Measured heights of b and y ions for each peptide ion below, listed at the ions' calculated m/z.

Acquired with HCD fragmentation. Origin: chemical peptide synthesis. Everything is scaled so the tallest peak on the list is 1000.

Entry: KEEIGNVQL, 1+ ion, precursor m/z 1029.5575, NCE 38
258.1448 ... 657 = b2
387.1874 ... 1000 = b3
500.2715 ... 626 = b4
557.2930 ... 474 = b5
671.3359 ... 745 = b6
770.4043 ... 479 = b7

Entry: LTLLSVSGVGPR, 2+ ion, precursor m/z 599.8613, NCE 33
175.1190 ... 16 = y1
215.1390 ... 323 = b2
272.1717 ... 27 = y2
328.2231 ... 140 = b3
329.1932 ... 110 = y3
336.1954 ... 3 = y7²⁺
379.7114 ... 2 = y8²⁺
428.2616 ... 27 = y4
436.2534 ... 12 = y9²⁺
441.3072 ... 28 = b4
485.2831 ... 157 = y5
492.7955 ... 3 = y10²⁺
528.3392 ... 12 = b5
543.3193 ... 4 = y11²⁺
572.3151 ... 404 = y6
627.4076 ... 4 = b6
671.3835 ... 261 = y7
714.4396 ... 2 = b7
758.4155 ... 1000 = y8
871.4996 ... 451 = y9
984.5837 ... 231 = y10
1085.6313 ... 43 = y11

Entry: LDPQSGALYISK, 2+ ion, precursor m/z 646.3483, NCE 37
147.1128 ... 274 = y1
229.1183 ... 165 = b2
234.1448 ... 1000 = y2
347.2289 ... 451 = y3
483.7664 ... 18 = y9²⁺
510.2922 ... 455 = y4
532.2928 ... 354 = y10²⁺
623.3763 ... 209 = y5
669.3203 ... 37 = b7
694.4134 ... 72 = y6
751.4349 ... 301 = y7
782.4043 ... 8 = b8
838.4669 ... 969 = y8
966.5255 ... 234 = y9
1063.5782 ... 130 = y10

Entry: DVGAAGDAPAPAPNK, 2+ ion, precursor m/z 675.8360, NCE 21
147.1128 ... 200 = y1
215.1026 ... 239 = b2
272.1241 ... 385 = b3
343.1612 ... 599 = b4
358.2085 ... 639 = y3
414.1983 ... 561 = b5
526.2984 ... 418 = y5
568.7884 ... 293 = y13²⁺
657.2839 ... 958 = b8
694.3882 ... 714 = y7
825.3737 ... 571 = b10
937.4738 ... 1000 = y10
993.4636 ... 438 = b12
1008.5109 ... 611 = y11
1136.5695 ... 278 = y13

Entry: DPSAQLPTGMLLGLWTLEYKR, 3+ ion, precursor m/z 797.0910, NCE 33
175.1190 ... 192 = y1
213.0870 ... 195 = b2
300.1190 ... 326 = b3
303.2139 ... 66 = y2
371.1561 ... 169 = b4
405.2294 ... 22 = y6²⁺
466.2773 ... 187 = y3
498.2691 ... 135 = y7²⁺
499.2147 ... 544 = b5
554.8111 ... 21 = y8²⁺
583.3218 ... 65 = y9²⁺
595.3198 ... 186 = y4
612.2988 ... 482 = b6
639.8639 ... 58 = y10²⁺
696.4059 ... 52 = y11²⁺
708.4039 ... 206 = y5
761.9261 ... 23 = y12²⁺
790.4369 ... 79 = y13²⁺
809.4516 ... 442 = y6
840.9608 ... 52 = y14²⁺
867.4207 ... 124 = b9
889.4871 ... 1000 = y15²⁺
946.0291 ... 244 = y16²⁺
995.5309 ... 583 = y7
998.4612 ... 154 = b10
1010.0584 ... 28 = y17²⁺
1045.5770 ... 60 = y18²⁺
1089.0930 ... 56 = y19²⁺
1108.6150 ... 152 = y8
1111.5452 ... 81 = b11
1165.6365 ... 786 = y9
1278.7205 ... 363 = y10
1281.6508 ... 51 = b13
1391.8046 ... 144 = y11
1522.8451 ... 31 = y12
1579.8665 ... 48 = y13
1680.9142 ... 26 = y14
1777.9669 ... 75 = y15

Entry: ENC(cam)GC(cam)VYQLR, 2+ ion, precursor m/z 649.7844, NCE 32
175.1190 ... 383 = y1
244.0928 ... 176 = b2
288.2030 ... 189 = y2
416.2616 ... 349 = y3
579.3250 ... 940 = y4
678.3933 ... 331 = y5
838.4240 ... 429 = y6
895.4454 ... 1000 = y7
1055.4761 ... 374 = y8

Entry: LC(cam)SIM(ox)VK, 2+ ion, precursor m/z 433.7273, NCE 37
147.1128 ... 490 = y1
246.1812 ... 520 = y2
274.1220 ... 201 = b2
361.1540 ... 525 = b3
377.1853 ... 44 = y6²⁺
393.2166 ... 1000 = y3
506.3007 ... 269 = y4
593.3327 ... 735 = y5
753.3633 ... 381 = y6

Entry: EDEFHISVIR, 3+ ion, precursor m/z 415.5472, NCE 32
175.1190 ... 303 = y1
245.0768 ... 63 = b2
288.2030 ... 322 = y2
362.7269 ... 624 = y6²⁺
387.2714 ... 247 = y3
436.2610 ... 154 = y7²⁺
474.3035 ... 1000 = y4
500.7823 ... 37 = y8²⁺
558.2958 ... 81 = y9²⁺
587.3875 ... 747 = y5
724.4464 ... 145 = y6
871.5148 ... 28 = y7

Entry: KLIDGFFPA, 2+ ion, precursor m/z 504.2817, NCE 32
187.1077 ... 1000 = y2
242.1863 ... 5 = b2
334.1761 ... 39 = y3
355.2704 ... 27 = b3
470.2973 ... 25 = b4
527.3188 ... 22 = b5
674.3872 ... 153 = b6
821.4556 ... 288 = b7

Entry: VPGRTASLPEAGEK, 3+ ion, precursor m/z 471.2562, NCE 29
147.1128 ... 26 = y1
197.1284 ... 9 = b2
276.1554 ... 6 = y2
291.6715 ... 4 = b6²⁺
315.6583 ... 267 = y6²⁺
335.1876 ... 16 = b7²⁺
372.2003 ... 9 = y7²⁺
391.7296 ... 10 = b8²⁺
404.2140 ... 69 = y4
440.2560 ... 3 = b9²⁺
504.7773 ... 3 = b10²⁺
511.2987 ... 2 = b5
533.2566 ... 36 = y5
582.3358 ... 4 = b6
608.3200 ... 160 = y12²⁺
630.3093 ... 327 = y6
656.8464 ... 1000 = y13²⁺
669.3679 ... 53 = b7
743.3934 ... 9 = y7
782.4519 ... 55 = b8
830.4254 ... 9 = y8
1002.5102 ... 3 = y10

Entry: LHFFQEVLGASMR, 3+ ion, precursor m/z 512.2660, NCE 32
175.1190 ... 81 = y1
232.6179 ... 4 = y4²⁺
251.1503 ... 96 = b2
306.1594 ... 19 = y2
317.6707 ... 34 = y6²⁺
337.1765 ... 41 = b5²⁺
393.1915 ... 118 = y3
398.2187 ... 135 = b3
401.6978 ... 55 = b6²⁺
451.2320 ... 10 = b7²⁺
464.2286 ... 117 = y4
521.2501 ... 1000 = y5
545.2871 ... 83 = b4
634.3341 ... 640 = y6
673.3456 ... 139 = b5
733.4025 ... 64 = y7
802.3882 ... 462 = b6
862.4451 ... 21 = y8
901.4567 ... 185 = b7
1071.5621 ... 4 = b9

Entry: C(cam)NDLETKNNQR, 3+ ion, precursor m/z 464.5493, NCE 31
175.1190 ... 230 = y1
275.0808 ... 212 = b2
330.1828 ... 209 = y5²⁺
380.7067 ... 685 = y6²⁺
390.1078 ... 273 = b3
417.2205 ... 273 = y3
445.2279 ... 359 = y7²⁺
501.7700 ... 495 = y8²⁺
531.2634 ... 1000 = y4
559.2834 ... 600 = y9²⁺
616.3049 ... 493 = y10²⁺
659.3583 ... 177 = y5
760.4060 ... 403 = y6
889.4486 ... 238 = y7